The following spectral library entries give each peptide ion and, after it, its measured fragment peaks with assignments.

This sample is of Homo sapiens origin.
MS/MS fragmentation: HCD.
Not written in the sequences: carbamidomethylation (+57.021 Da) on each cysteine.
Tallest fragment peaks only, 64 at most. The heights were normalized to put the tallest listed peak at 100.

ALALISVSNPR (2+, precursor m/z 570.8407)
659.35 [100] "y6"
256.17 [82] "b3"
772.43 [71] "y7"
185.13 [68] "b2"
86.10 [48] "imm. L/I"
157.13 [38] "a2"
369.25 [27] "b4"
956.55 [24] "y9"
885.51 [23] "y8"
473.25 [20] "y4"
324.14 [15]
341.25 [15] "a4"
814.42 [14]
129.10 [11]
272.17 [11] "y2"
255.15 [11] "y2-17"
110.07 [9]
585.35 [9]
298.21 [9] "int. LAL"
699.31 [8]
173.13 [8] "int. IS-28"
798.37 [8]
199.18 [7] "int. LI-28"
296.15 [7]
700.38 [6]
104.05 [6]
514.31 [6]
201.12 [6] "int. IS"
386.21 [6] "y3"
211.14 [5]
898.54 [5]
120.08 [5]
568.26 [5]
253.19 [4]
913.49 [4]
701.92 [4]
424.25 [4]
324.23 [4]
175.12 [4] "y1"
701.40 [3]
245.13 [3]
670.43 [3]
136.08 [3]
183.15 [3]
159.09 [3]
754.42 [3] "y7-18"
84.08 [3]
376.17 [3]
227.18 [3] "int. LI"
187.11 [3] "int. SV"
456.28 [3]
899.53 [2]
797.39 [2]
454.34 [2]
641.34 [2] "y6-18"
301.19 [2]
437.31 [2]
1012.55 [2]
84.05 [2]
514.24 [1]
87.06 [1] "imm. N"
343.20 [1]
644.87 [1]
325.19 [1]
Probability correct: 0.99

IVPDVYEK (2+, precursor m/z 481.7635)
750.37 [100] "y6"
185.17 [92] "a2"
463.81 [75]
445.80 [31]
213.16 [29] "b2"
538.29 [17] "y4"
312.16 [14] "int. VPD"
129.10 [13] "y1-18"
213.09 [12] "int. PD"
439.22 [11] "y3"
407.82 [7]
604.26 [6] "int. PDVYE"
653.32 [6] "y5"
389.81 [6]
385.85 [4]
171.15 [4]
371.80 [4]
380.94 [3]
276.16 [3] "y2"
787.63 [3]
447.23 [3]
375.69 [3] "y6^2"
147.11 [3] "y1"
425.84 [3]
120.08 [3]
201.94 [2]
280.14 [2]
136.08 [2] "imm. Y"
136.63 [2]
126.24 [2]
128.51 [1]
Probability correct: 0.99